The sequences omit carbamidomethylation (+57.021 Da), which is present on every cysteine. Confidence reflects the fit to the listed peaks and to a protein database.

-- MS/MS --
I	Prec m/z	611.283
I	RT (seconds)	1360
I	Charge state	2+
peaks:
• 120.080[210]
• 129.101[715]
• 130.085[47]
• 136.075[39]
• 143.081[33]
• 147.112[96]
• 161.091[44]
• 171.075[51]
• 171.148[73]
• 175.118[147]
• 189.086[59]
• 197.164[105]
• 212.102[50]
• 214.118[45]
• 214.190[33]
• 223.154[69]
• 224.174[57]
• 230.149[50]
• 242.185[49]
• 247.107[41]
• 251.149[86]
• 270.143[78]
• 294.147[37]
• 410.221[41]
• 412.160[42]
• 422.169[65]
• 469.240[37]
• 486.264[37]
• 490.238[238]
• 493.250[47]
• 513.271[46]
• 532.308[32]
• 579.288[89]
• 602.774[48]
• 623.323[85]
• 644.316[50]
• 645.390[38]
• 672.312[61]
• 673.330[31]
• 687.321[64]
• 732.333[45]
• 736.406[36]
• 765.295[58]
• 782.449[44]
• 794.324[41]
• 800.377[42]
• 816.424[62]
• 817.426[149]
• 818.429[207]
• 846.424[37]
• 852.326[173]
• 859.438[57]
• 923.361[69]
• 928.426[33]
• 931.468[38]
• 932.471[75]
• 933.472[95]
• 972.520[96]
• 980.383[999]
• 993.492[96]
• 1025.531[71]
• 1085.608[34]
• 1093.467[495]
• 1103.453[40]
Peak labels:
- y1 +R, 175.118
- y3 +WE, 490.238
- y5 +CD, 765.295
- y6 +S, 852.326
- y7 +A, 923.361
- y8 +G, 980.383
- y9 +L, 1093.467
- b2 +KL, 242.185
- b7, 732.333
- b2-H2O, 224.174
- a2, 214.190
- parent-NH3^2+, 602.774
Ranking:
* KLGASCDWER (confident, 99%)
PTMs: only the fixed ones; Formula: C51H80N16O17S; Bonds covered: 7 of 9; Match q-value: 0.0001; Protein: Valine--tRNA ligase (valS, A5FHM0); Organism: Flavobacterium johnsoniae

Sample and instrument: The analysed material came from Flavobacterium johnsoniae UW101. Conditions of this sample: strain: UW101; material: soluble fraction; extract: SDS-PAGE gel bands, trypsin digest. The digesting enzyme was trypsin. Which instrument? Orbitrap Fusion Lumos.